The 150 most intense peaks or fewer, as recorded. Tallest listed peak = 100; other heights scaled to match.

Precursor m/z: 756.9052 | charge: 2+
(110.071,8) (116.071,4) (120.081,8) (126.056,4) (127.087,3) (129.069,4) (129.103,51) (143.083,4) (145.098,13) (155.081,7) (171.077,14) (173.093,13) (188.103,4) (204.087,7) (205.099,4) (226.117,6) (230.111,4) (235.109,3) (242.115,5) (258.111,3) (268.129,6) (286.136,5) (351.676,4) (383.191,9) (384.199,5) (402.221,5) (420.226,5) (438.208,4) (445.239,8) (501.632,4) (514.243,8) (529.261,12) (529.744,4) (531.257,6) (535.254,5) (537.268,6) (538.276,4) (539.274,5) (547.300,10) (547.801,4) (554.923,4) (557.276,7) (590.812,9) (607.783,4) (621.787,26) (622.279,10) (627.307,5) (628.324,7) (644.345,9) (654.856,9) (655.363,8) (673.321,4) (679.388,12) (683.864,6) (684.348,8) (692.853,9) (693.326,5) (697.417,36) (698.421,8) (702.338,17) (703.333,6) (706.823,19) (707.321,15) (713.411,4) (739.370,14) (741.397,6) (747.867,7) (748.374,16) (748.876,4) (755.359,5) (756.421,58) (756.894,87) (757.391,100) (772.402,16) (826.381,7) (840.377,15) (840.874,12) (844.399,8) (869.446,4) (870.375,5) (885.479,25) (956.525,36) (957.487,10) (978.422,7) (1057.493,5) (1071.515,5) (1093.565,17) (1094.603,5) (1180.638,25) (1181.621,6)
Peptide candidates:
- GFKSHALQLNNRQ (99%)
Calculated mass: 1511.7957 Da
Share of listed intensity explained: 26%
Backbone bonds with an ion: 9 of 12
Measured neutral mass: 1511.796 Da
Assignments: 110.071 -> imm. H, 120.081 -> imm. F, 205.099 -> b(2)+, 402.221 -> b(4)-H2O+, 420.226 -> b(4)+, 514.243 -> y(4)-NH3+, 531.257 -> y(4)+, 539.274 -> b(5)-H2O+, 547.300 -> y(9)++, 547.801 -> y(9)++ 13C, 557.276 -> b(5)+, 590.812 -> y(10)++, 627.307 -> y(5)-NH3+, 628.324 -> b(6)+, 644.345 -> y(5)+, 654.856 -> y(11)++, 655.363 -> y(11)++ 13C, 683.864 -> b(12)++, 741.397 -> b(7)+, 748.374 -> precursor-NH3++, 748.876 -> precursor-NH3++ 13C, 772.402 -> y(6)+, 869.446 -> b(8)+, 885.479 -> y(7)+, 956.525 -> y(8)+, 1093.565 -> y(9)+, 1180.638 -> y(10)+

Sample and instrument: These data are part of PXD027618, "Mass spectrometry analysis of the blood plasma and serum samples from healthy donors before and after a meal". Organism(s): Homo sapiens. Recorded for this sample: material: blood serum; clinical group: healthy; extract: endogenous peptides (below 10 kDa ultrafiltrate, C18 desalted). The workflow contained no protease digestion step. Note that the instrument was Q Exactive HF.